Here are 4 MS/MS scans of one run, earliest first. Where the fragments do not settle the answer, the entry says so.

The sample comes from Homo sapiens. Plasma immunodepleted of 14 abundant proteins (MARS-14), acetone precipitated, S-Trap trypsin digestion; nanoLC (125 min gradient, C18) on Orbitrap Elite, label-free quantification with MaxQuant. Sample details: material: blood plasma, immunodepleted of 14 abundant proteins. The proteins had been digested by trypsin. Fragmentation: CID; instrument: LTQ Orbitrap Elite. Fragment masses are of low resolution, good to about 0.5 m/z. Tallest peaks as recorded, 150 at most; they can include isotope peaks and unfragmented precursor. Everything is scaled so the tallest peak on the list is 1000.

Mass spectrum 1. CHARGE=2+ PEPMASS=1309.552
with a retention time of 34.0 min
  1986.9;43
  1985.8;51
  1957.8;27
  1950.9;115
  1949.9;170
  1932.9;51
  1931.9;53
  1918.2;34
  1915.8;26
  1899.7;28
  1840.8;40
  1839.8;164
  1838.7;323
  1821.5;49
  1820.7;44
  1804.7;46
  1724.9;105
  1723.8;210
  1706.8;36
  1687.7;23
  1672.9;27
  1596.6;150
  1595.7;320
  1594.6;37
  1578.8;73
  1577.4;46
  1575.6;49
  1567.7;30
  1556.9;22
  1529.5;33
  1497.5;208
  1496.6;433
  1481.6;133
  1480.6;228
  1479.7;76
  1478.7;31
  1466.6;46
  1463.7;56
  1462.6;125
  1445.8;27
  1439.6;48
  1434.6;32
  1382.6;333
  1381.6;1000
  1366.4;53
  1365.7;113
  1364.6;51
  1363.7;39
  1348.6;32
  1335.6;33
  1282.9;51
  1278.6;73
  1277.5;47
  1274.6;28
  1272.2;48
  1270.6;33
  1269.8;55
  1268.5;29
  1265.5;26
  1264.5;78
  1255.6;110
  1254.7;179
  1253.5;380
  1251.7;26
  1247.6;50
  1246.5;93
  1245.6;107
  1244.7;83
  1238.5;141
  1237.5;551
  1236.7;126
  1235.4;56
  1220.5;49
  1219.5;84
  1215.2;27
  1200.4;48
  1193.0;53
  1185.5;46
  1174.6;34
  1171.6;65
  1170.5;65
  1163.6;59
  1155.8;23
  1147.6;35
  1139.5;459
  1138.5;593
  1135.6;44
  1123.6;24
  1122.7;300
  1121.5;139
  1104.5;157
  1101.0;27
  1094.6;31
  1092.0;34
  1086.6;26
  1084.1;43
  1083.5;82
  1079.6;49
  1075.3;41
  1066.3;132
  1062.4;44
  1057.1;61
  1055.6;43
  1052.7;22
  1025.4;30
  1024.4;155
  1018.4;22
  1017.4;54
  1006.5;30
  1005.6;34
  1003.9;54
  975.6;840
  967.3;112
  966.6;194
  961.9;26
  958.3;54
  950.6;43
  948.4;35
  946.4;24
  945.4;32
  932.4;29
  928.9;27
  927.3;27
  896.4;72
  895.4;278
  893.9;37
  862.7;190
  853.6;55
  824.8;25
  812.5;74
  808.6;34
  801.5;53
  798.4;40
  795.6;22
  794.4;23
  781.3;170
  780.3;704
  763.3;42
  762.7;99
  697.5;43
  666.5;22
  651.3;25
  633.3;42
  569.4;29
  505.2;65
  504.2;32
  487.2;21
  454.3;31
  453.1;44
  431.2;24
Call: (fo)-TYC(cam)SEPEKVDKDNEDFQESNR
Chance of being right: 0.80
Could also be: T(fo)YC(cam)SEPEKVDKDNEDFQESNR (prob. 0.10)
The peaks do not settle the modification site.
Protein: Ceruloplasmin (CP, P00450)
Identified fragments, assuming the first:
  453.1 b3
  487.2 y4-H2O
  505.2 y4
  633.3 y5
  763.3 y6-NH3
  780.3 y6
  781.3 y6 iso1
  862.7 y14^2 or b14^2
  895.4 y7
  896.4 y7 iso1
  966.6 y16-H2O^2
  975.6 y16^2
  1024.4 y8
  1025.4 y8 iso1
  1083.5 y18^2
  1094.6 a9
  1104.5 b9-H2O
  1121.5 y9-NH3
  1122.7 b9
  1123.6 b9 iso1
  1138.5 y9
  1139.5 y9 iso1
  1219.5 b10-H2O
  1237.5 b10
  1238.5 b10 iso1
  1253.5 y10
  1254.7 y10 iso1
  1348.6 b11-NH3
  1363.7 y11-H2O
  1365.7 b11
  1381.6 y11
  1382.6 y11 iso1
  1462.6 b12-H2O
  1478.7 y12-H2O
  1480.6 b12
  1481.6 b12 iso1
  1496.6 y12
  1497.5 y12 iso1
  1594.6 b13
  1595.7 y13
  1596.6 y13 iso1
  1723.8 y14
  1724.9 y14 iso1
  1820.7 b15-H2O
  1838.7 b15
  1839.8 b15 iso1
  1931.9 y16-H2O
  1949.9 y16
  1950.9 y16 iso1
  1957.8 a16
  1985.8 b16
  1986.9 b16 iso1

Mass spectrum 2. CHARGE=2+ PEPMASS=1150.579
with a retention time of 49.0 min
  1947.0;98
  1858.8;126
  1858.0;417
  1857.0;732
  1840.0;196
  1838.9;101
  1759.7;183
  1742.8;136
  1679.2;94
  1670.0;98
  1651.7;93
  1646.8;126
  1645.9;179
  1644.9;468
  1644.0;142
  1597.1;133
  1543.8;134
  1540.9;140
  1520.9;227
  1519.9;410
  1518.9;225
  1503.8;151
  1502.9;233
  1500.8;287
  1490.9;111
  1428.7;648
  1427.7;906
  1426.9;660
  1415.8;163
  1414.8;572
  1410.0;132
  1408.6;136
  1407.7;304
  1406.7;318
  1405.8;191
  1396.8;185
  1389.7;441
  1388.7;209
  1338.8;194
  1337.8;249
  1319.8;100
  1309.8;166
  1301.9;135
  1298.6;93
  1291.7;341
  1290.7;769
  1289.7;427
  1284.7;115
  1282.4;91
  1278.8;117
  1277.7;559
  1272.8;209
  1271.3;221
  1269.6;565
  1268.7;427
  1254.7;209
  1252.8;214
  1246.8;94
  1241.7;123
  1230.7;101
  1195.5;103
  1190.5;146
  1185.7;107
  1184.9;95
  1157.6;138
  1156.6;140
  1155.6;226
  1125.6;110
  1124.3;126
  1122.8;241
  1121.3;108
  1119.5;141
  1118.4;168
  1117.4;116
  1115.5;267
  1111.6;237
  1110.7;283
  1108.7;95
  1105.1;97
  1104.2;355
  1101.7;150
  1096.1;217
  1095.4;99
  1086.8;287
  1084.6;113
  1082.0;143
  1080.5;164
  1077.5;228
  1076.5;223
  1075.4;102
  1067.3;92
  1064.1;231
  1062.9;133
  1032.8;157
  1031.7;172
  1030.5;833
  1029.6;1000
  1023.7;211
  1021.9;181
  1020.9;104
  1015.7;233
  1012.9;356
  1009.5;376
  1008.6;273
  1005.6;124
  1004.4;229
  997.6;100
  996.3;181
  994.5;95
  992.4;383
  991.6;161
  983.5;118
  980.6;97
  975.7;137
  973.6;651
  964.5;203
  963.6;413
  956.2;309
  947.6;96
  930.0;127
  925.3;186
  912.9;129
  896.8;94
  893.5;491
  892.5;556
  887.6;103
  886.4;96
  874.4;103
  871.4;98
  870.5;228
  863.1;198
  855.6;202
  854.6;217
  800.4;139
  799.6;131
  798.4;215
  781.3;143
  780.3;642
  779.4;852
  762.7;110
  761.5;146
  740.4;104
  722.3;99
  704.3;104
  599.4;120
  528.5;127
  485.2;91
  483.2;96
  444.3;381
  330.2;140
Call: KLISVDTEHSNIYLQN(deam)GPDR
Chance of being right: 0.99
Chemical formula: C99H158N28O35
Protein: Ceruloplasmin (CP, P00450)
Identified fragments:
  444.3 y4
  800.4 y7
  930.0 y16^2
  963.6 y8
  964.5 y8 iso1
  973.6 y17^2
  1023.7 b9
  1076.5 y9
  1086.8 y19^2
  1110.7 b10
  1111.6 b10 iso1
  1190.5 y10
  1277.7 y11
  1278.8 y11 iso1
  1319.8 b12-H2O
  1337.8 b12
  1338.8 b12 iso1
  1396.8 y12-H2O
  1414.8 y12
  1415.8 y12 iso1
  1500.8 b13
  1543.8 y13
  1644.9 y14
  1645.9 y14 iso1
  1840.0 b16-NH3
  1857.0 b16
  1858.0 b16 iso1

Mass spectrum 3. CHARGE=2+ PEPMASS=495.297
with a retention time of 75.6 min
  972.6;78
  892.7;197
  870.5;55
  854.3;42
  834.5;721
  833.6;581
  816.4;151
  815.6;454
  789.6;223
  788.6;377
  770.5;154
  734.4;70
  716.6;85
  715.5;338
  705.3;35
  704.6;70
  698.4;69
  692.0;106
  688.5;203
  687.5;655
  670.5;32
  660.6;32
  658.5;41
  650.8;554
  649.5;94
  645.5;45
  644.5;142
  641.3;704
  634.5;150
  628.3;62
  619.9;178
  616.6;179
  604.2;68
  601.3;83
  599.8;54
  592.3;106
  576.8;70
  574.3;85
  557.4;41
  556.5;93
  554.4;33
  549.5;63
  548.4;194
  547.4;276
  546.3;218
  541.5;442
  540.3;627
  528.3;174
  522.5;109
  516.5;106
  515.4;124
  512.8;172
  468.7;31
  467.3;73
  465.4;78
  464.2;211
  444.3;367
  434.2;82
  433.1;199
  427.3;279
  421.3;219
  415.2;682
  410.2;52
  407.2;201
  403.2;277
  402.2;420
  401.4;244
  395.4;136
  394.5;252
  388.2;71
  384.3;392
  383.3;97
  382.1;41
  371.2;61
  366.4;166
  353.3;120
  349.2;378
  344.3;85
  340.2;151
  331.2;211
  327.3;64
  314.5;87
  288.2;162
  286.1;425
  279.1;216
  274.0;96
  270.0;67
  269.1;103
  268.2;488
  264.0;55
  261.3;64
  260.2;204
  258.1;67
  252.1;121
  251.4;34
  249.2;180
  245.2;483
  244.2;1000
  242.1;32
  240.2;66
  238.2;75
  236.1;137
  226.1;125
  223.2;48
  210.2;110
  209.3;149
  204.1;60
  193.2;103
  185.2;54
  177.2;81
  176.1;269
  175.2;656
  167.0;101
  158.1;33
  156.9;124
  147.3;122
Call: (fo)-GVTFLLRR
Chance of being right: 0.85
Chemical formula: C45H76N14O11
Protein: Alpha-1B-glycoprotein (A1BG, P04217)
Identified fragments:
  167.0 b2-H2O
  175.2 y1
  185.2 b2
  258.1 a3
  268.2 b3-H2O
  286.1 b3
  331.2 y2
  415.2 b4-H2O
  427.3 y3-NH3
  433.1 b4
  444.3 y3
  528.3 b5-H2O
  546.3 b5
  704.6 y5
  815.6 b7
  816.4 b7 iso1

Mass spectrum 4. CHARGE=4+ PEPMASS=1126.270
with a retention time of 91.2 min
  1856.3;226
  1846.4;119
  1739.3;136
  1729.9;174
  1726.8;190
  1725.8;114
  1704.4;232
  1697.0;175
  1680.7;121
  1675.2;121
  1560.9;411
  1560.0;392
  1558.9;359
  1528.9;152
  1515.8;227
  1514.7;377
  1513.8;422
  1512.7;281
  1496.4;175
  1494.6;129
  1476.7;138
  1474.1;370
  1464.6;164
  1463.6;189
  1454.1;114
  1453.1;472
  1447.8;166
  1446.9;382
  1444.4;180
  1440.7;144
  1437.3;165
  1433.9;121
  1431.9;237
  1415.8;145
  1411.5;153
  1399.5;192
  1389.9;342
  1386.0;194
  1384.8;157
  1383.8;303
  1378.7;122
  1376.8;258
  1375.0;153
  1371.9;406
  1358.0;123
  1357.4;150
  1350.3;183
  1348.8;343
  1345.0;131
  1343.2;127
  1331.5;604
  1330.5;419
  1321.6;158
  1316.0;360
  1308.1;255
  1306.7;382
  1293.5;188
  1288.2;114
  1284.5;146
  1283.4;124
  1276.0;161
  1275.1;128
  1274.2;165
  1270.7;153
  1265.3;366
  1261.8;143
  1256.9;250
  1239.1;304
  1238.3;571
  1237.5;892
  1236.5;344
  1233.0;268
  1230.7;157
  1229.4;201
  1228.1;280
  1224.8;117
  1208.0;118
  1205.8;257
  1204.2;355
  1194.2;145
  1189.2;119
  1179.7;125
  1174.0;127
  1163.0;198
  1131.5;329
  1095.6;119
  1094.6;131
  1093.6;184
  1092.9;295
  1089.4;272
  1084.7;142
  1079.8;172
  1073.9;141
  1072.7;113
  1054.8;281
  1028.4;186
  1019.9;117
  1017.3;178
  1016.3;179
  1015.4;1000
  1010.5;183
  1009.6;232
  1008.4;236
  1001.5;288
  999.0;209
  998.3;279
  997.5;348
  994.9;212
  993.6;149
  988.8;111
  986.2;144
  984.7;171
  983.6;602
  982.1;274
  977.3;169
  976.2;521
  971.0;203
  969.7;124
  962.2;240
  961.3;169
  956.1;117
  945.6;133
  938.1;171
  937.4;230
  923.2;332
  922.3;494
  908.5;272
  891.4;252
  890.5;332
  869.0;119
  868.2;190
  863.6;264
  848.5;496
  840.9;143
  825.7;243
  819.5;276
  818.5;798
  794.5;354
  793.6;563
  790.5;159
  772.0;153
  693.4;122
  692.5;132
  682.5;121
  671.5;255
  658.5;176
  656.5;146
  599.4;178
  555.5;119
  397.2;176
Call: RDTANLFPQTSLTLHM(ox)WPDTEGTFN(deam)VEC(cam)LTTDHYTGGMK
Chance of being right: 0.45
Could also be: RDTANLFPQTSLTLHM(ox)WPDTEGTFNVEC(cam)LTTDHYTGGMK via the M+1 peak (prob. 0.40)
Protein: Ceruloplasmin (CP, P00450)
Identified fragments, assuming the first:
  656.5 y6
  671.5 b6
  793.6 y7
  794.5 y7 iso1
  818.5 b7
  819.5 b7 iso1
  848.5 b15^2
  908.5 y8
  922.3 b16^2
  1015.4 b17^2
  1131.5 y20^2
  1189.2 y21^2
  1236.5 b21^2
  1237.5 y22^2 or b32^3
  1316.0 y34^3
  1330.5 y23^2
  1383.8 y12
  1384.8 y12 iso1
  1453.1 b38^3
  1512.7 y13
  1558.9 b14
  1697.0 b29^2
  1726.8 y15